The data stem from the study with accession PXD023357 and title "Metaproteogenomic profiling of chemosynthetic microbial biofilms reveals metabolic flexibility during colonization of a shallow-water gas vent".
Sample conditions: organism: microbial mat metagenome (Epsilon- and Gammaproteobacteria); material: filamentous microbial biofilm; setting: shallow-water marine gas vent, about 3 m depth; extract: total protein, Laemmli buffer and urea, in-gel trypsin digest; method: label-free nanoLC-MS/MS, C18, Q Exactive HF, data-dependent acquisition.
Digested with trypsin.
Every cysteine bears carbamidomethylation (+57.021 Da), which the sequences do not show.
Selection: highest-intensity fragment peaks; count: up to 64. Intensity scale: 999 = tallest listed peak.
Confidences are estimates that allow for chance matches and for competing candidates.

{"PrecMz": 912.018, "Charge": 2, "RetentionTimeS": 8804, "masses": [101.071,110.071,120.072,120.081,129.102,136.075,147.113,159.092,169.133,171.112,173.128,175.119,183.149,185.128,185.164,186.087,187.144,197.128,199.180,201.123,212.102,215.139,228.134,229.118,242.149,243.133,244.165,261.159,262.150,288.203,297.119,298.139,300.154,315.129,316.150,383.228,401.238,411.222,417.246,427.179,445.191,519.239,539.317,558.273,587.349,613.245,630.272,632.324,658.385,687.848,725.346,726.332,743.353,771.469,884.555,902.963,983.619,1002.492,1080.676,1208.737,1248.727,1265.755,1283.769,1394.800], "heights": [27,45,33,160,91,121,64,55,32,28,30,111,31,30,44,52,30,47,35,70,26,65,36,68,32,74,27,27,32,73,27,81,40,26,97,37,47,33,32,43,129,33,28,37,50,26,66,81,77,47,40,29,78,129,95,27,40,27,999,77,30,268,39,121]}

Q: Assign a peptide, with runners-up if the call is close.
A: IN(+0.98)SLEGQPVILAAVELR
Certainty: 98%

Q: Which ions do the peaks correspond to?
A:
y10 1080.676
y12 1265.755
int. N(+0.98)SLE 445.191
y7 771.469
y13 1394.800
y1 175.119
b3 316.150
y8 884.555
b3-H2O 298.139
b7 743.353
y6 658.385
y11 1208.737
int. LE 243.133
y2 288.203
a2 201.123
b2 229.118
int. LE-CO 215.139
int. GQ 186.087
y5 587.349
int. PV 197.128
int. LEG 300.154
b7-H2O 725.346
y9 983.619
b5 558.273
b4-H2O 411.222
y3 417.246
int. PV-CO 169.133
int. AAV 242.149
int. LA 185.128
y12-NH3 1248.727
b7-NH3 726.332
int. AV 171.112
Imm-Q 101.071
int. EGQ-H2O 297.119
int. EGQ 315.129